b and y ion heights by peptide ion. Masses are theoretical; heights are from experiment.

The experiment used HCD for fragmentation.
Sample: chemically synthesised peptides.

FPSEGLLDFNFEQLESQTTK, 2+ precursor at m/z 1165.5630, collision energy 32
147.113, 12 = y1
245.128, 31 = b2
248.160, 26 = y2
332.160, 25 = b3
349.208, 47 = y3
461.203, 29 = b4
477.267, 18 = y4
518.225, 15 = b5
564.299, 100 = y5
631.309, 45 = b6
693.341, 64 = y6
744.393, 30 = b7
806.425, 46 = y7
859.420, 57 = b8
934.484, 31 = y8
1006.488, 9 = b9
1043.502, 2 = y18^2+
1063.527, 38 = y9
1092.029, 22 = y19^2+
1120.531, 16 = b10
1210.595, 34 = y10
1267.599, 5 = b11
1324.638, 34 = y11
1396.642, 5 = b12
1471.706, 29 = y12
1524.701, 2 = b13
1586.733, 28 = y13
1699.817, 14 = y14
1869.923, 2 = y16

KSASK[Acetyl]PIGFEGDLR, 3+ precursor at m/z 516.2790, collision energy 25
175.119, 4 = y1
272.658, 11 = b5^2+
288.203, 10 = y2
321.184, 17 = b6^2+
368.685, 11 = y6^2+
374.203, 1 = b4
377.727, 11 = b7^2+
397.196, 2 = y7^2+
403.230, 3 = y3
406.237, 18 = b8^2+
460.251, 53 = y4
479.771, 6 = b9^2+
502.264, 24 = y9^2+
544.309, 75 = b5
587.317, 2 = y10^2+
589.294, 55 = y5
641.362, 9 = b6
736.362, 29 = y6
754.446, 23 = b7
793.384, 100 = y7
811.467, 31 = b8
906.468, 5 = y8
958.536, 9 = b9
1003.521, 7 = y9

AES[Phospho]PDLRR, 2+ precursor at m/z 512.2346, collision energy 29
175.119, 25 = y1
201.087, 5 = b2
328.696, 100 = y5^2+
331.220, 3 = y2
368.085, 6 = b3
412.195, 16 = y6^2+
444.304, 20 = y3
559.331, 3 = y4
580.165, 4 = b5
656.384, 17 = y5
849.350, 4 = b7

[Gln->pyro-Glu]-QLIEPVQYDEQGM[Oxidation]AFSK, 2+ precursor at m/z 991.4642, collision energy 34
147.113, 41 = y1
234.145, 94 = y2
338.207, 93 = b3
381.213, 62 = y3
452.250, 61 = y4
467.250, 34 = b4
564.303, 23 = b5
599.286, 14 = y5
656.307, 80 = y6
758.343, 27 = y13^2+
784.366, 25 = y7
913.408, 45 = y8
1028.435, 79 = y9
1191.499, 100 = y10
1319.557, 41 = y11
1515.678, 33 = y13

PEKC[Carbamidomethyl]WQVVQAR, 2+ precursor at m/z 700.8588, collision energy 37
175.119, 26 = y1
227.103, 30 = b2
246.156, 11 = y2
355.198, 12 = b3
374.215, 18 = y3
473.283, 33 = y4
515.228, 14 = b4
523.764, 2 = y8^2+
572.352, 41 = y5
587.811, 14 = y9^2+
652.332, 3 = y10^2+
700.410, 64 = y6
829.366, 2 = b6
886.489, 88 = y7
928.435, 2 = b7
1046.520, 100 = y8
1174.615, 26 = y9
1303.658, 9 = y10

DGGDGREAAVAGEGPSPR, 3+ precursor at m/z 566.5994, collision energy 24
173.056, 2 = b2
228.632, 8 = y4^2+
230.077, 2 = b3
257.143, 6 = y5^2+
272.172, 7 = y2
321.664, 3 = y6^2+
345.104, 2 = b4
350.175, 6 = y7^2+
359.204, 2 = y3
379.657, 5 = b8^2+
385.693, 21 = y8^2+
415.175, 34 = b9^2+
435.227, 10 = y9^2+
456.257, 54 = y4
464.710, 45 = b10^2+
470.746, 1 = y10^2+
500.228, 30 = b11^2+
513.278, 76 = y5
528.739, 19 = b12^2+
558.227, 3 = b6
593.260, 13 = b13^2+
621.771, 11 = b14^2+
642.321, 22 = y6
677.347, 4 = y14^2+
687.269, 1 = b7
699.342, 100 = y7
734.861, 3 = y15^2+
758.306, 9 = b8
763.371, 5 = y16^2+
770.379, 62 = y8
829.344, 72 = b9
869.448, 6 = y9
928.412, 49 = b10
940.485, 2 = y10
999.449, 17 = b11
1056.470, 8 = b12
1185.513, 3 = b13
1242.535, 3 = b14

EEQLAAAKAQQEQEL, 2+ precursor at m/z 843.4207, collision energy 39
132.102, 38 = y1
259.092, 40 = b2
261.145, 5 = y2
387.151, 100 = b3
389.203, 5 = y3
421.224, 2 = b8^2+
500.235, 18 = b4
571.272, 12 = b5
642.309, 10 = b6
713.346, 10 = b7
912.479, 8 = b9
973.495, 8 = y8
1040.537, 5 = b10
1044.532, 5 = y9
1115.569, 5 = y10
1168.596, 2 = b11
1186.606, 5 = y11

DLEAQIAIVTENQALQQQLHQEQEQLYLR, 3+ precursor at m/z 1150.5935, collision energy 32
175.119, 30 = y1
229.118, 78 = b2
288.203, 15 = y2
358.161, 100 = b3
429.198, 70 = b4
451.266, 27 = y3
557.257, 63 = b5
564.350, 15 = y4
670.341, 48 = b6
672.339, 6 = y10^2+
692.409, 21 = y5
741.378, 51 = b7
821.452, 13 = y6
854.462, 18 = b8
856.939, 5 = y13^2+
920.969, 9 = y14^2+
949.510, 18 = y7
953.530, 6 = b9
977.511, 15 = y15^2+
1013.029, 20 = y16^2+
1054.578, 1 = b10
1077.059, 7 = y17^2+
1078.553, 21 = y8
1134.080, 24 = y18^2+
1198.601, 22 = y19^2+
1206.611, 30 = y9
1249.125, 77 = y20^2+
1298.659, 80 = y21^2+
1343.670, 43 = y10
1355.201, 50 = y22^2+
1390.720, 78 = y23^2+
1447.262, 27 = y24^2+
1456.754, 17 = y11
1511.291, 6 = y25^2+
1546.810, 4 = y26^2+
1584.813, 13 = y12
1712.871, 12 = y13
1840.930, 9 = y14
1954.014, 5 = y15

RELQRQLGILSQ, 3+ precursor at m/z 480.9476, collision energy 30
147.076, 52 = y1
234.108, 43 = y2
286.151, 1 = b2
347.193, 3 = y3
406.230, 3 = b6^2+
460.277, 2 = y4
462.772, 4 = b7^2+
491.283, 22 = b8^2+
547.825, 91 = b9^2+
604.367, 100 = b10^2+
647.883, 73 = b11^2+
1094.643, 2 = b9

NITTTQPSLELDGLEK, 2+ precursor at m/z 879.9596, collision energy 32
147.113, 4 = y1
228.134, 37 = b2
276.155, 5 = y2
329.182, 15 = b3
389.239, 2 = y3
430.230, 1 = b4
446.261, 25 = y4
531.277, 1 = b5
550.795, 3 = y10^2+
561.288, 11 = y5
659.336, 3 = b6
674.372, 15 = y6
803.415, 11 = y7
916.499, 4 = y8
1003.531, 7 = y9
1100.583, 100 = y10
1228.642, 4 = y11
1329.690, 11 = y12
1430.737, 9 = y13
1531.785, 10 = y14

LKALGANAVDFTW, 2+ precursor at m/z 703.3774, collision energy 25
205.097, 92 = y1
242.186, 12 = b2
306.145, 100 = y2
313.223, 6 = b3
426.307, 9 = b4
453.213, 7 = y3
477.274, 9 = b10^2+
483.329, 3 = b5
550.809, 5 = b11^2+
554.366, 10 = b6
568.240, 4 = y4
601.332, 21 = b12^2+
667.309, 3 = y5
668.409, 6 = b7
738.346, 2 = y6
739.446, 9 = b8
838.515, 25 = b9
852.389, 2 = y7
953.541, 25 = b10
980.447, 2 = y9
1093.531, 2 = y10
1100.610, 40 = b11
1164.568, 2 = y11
1201.658, 46 = b12